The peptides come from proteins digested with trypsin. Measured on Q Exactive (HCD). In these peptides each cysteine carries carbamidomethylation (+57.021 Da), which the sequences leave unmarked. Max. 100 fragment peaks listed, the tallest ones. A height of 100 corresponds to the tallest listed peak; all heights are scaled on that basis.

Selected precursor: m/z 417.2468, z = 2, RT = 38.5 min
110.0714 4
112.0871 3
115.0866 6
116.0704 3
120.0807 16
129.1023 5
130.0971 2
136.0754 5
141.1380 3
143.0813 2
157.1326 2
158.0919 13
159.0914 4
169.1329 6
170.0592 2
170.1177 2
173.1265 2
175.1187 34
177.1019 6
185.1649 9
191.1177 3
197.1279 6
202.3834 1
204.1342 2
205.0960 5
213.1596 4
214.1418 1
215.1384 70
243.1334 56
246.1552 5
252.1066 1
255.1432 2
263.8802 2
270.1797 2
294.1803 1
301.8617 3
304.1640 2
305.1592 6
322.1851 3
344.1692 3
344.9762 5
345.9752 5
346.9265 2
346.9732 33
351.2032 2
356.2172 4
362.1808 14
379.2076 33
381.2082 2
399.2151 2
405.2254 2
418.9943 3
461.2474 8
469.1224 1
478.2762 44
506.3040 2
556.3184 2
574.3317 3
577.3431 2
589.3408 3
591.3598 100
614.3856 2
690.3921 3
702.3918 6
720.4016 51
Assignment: IEIVGFR (99%)
Formula: C39H64N10O10
Error: -2.0 ppm
Share of listed intensity explained: 77%
Precursor neutral mass: 832.479 Da
Annotation: {"y1": 175.1187, "y2": 322.1851, "y3": 379.2076, "y4": 478.2762, "y5": 591.3598, "y6": 720.4016, "b2": 243.1334, "b3": 356.2172, "y1-NH3": 158.0919, "y2-NH3": 305.1592, "y3-NH3": 362.1808, "y4-NH3": 461.2474, "y5-NH3": 574.3317, "y6-H2O": 702.3918, "a2": 215.1384, "internal-GF-CO": 177.1019, "internal-IV-CO": 185.1649, "internal-GF": 205.0960, "internal-IV": 213.1596, "internal-IVG": 270.1797, "internal-VGF": 304.1640, "Imm-R-NH3": 112.0871, "Imm-F": 120.0807}